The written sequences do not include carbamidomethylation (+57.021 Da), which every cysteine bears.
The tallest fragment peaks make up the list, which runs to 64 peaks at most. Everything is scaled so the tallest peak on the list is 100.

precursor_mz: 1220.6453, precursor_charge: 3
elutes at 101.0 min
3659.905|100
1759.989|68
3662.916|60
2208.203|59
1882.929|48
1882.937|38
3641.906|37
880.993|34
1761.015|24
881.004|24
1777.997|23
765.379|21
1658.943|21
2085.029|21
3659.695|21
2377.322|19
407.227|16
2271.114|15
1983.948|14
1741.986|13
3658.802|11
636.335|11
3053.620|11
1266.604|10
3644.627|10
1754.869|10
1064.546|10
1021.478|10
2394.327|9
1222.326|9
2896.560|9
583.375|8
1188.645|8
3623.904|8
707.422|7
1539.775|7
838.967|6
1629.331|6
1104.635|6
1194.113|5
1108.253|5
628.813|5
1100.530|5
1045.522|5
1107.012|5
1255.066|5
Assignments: y3 +YPK 407.227, y5 +QT 636.335, y6 +E 765.379, y8 +WI 1064.546, y10 +SD 1266.604, y16 1882.929, y17 +T 1983.948, y18 +T 2085.029, y20 +SV 2271.114, b6 583.375, b16^2 838.967, b17 +T 1777.997, b21 2208.203, b23 +SV 2394.327, b16-H2O 1658.943, b17-H2O 1759.989, b17-NH3^2 880.993, b23-NH3 2377.322, b23-H2O^2 1188.645, precursor 3659.905
Peptide call: ITLALATSKVDYLSVTTPYGISVSDWIEQTYPK - 90%
Modified residues: none
Molecular formula: C169H263N37O53
Calculated monoisotopic mass: 3658.9022 Da
Precursor mass error: +3.2 ppm
Intensity explained: 60%

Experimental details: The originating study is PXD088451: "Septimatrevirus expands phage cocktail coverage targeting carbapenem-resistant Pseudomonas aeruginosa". Digestion enzyme: trypsin. Run on timsTOF HT.